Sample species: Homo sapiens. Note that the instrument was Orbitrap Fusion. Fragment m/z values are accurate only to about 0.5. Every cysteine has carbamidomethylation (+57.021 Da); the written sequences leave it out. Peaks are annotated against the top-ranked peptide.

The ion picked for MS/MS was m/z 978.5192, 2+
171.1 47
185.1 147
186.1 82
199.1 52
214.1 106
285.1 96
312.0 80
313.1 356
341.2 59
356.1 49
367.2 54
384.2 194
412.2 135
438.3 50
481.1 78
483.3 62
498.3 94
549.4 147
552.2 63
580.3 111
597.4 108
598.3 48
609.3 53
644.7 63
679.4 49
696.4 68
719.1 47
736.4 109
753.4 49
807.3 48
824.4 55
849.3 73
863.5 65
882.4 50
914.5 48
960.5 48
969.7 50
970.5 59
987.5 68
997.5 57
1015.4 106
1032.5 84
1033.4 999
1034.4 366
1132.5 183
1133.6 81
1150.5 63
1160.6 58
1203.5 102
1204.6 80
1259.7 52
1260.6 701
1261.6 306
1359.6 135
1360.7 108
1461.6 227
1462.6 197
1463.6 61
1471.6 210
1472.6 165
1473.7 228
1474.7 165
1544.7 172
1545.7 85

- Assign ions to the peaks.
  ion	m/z
y1 +R[Label:13C(6)15N(4)]	185.1
y4 +NIH	549.4
y7 +GQD	849.3
y9 +PS	1033.4
y10 +V	1132.5
y11 +A	1203.5
y12 +G	1260.6
y13 +V	1359.6
y14 +N	1473.7
y15 +A	1544.7
b2 +VV	199.1
b3 +N	313.1
b4 +V	412.2
b5 +A	483.3
b6 +N	597.4
b7 +V	696.4
b8 +G	753.4
b9 +A	824.4
y9-H2O	1015.4
b6-NH3	580.3
b7-NH3	679.4
b8-NH3	736.4
b9-NH3	807.3
a2	171.1
a3	285.1
a4	384.2
b6 13C	598.3
y9 13C	1034.4
y10 13C	1133.6
y11 13C	1204.6
y12 13C	1261.6
y13 13C	1360.7
y14 13C	1474.7
y15 13C	1545.7

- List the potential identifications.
  VVNVANVGAVPSGQDNIHR[Label:13C(6)15N(4)], 0.99

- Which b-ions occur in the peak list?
  b2, b3, b4, b5, b6, b7, b8 and b9.

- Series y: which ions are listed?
  y1, y4, y7, y9, y10, y11, y12, y13, y14 and y15.